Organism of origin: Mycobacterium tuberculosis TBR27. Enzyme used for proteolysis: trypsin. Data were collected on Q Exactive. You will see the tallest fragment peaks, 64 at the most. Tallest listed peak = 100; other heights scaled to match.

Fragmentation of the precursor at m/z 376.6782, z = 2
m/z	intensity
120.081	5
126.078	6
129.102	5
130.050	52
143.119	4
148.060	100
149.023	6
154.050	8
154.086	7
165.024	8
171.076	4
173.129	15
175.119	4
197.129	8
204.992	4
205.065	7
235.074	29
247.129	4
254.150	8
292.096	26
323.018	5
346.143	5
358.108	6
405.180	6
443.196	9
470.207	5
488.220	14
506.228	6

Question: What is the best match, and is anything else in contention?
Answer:
1. SM(ox)GITVE (prob. 99%)

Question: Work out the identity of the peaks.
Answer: 130.050 = y1-H2O, 148.060 = y1, 171.076 = b2-CH4SO, 205.065 = int M(ox)G, 235.074 = b2, 247.129 = y2, 292.096 = b3, 405.180 = b4, 488.220 = b5-H2O, 506.228 = b5

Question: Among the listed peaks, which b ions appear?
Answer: b2, b3, b4 and b5.

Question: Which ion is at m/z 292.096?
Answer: The peak at m/z 292.096 is b3: the first 3 residues (SMG), charge 1+.